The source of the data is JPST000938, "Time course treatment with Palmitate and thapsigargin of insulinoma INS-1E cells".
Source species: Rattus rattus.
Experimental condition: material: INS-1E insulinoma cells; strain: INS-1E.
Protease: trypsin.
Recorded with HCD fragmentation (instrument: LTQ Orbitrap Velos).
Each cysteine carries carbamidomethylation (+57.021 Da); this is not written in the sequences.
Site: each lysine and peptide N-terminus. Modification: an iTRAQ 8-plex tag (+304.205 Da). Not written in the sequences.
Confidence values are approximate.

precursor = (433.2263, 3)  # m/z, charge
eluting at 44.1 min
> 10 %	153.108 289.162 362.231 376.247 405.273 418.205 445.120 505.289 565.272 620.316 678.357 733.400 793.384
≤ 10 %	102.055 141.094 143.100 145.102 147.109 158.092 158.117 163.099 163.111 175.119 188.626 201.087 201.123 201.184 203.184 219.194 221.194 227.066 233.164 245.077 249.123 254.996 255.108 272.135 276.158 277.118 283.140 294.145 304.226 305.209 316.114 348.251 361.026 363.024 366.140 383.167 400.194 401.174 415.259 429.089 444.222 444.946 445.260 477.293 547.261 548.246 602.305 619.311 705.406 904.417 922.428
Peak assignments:
y1 +R: 175.119
y2 +N: 289.162
y3 +E: 418.205
y4 +F: 565.272
y4^2: 283.140
y5 +L: 678.357
y6 +D: 793.384
y7 +E: 922.428
b1 +A: 376.247
b2 +E: 505.289
b3 +D: 620.316
b4 +L: 733.400
y1-NH3: 158.092
y2-NH3: 272.135
y3-H2O: 400.194
y3-NH3: 401.174
y4-H2O: 547.261
y4-NH3: 548.246
y7-H2O: 904.417
b3-H2O: 602.305
a1: 348.251
a2: 477.293
a4: 705.406
ED-H2O internal: 227.066
ED internal: 245.077
FE-CO internal: 249.123
FE internal: 277.118
imm E: 102.055
cleaved tag: 305.209
Likeliest peptide: AEDLFENR (0.99)
Modified residues: only the fixed ones
Molecular formula: C49[13C]7H88N15[15N]O19
Calculated mass: 1296.6617 Da
Explained intensity: 65%
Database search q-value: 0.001
Stretches of unproven order: none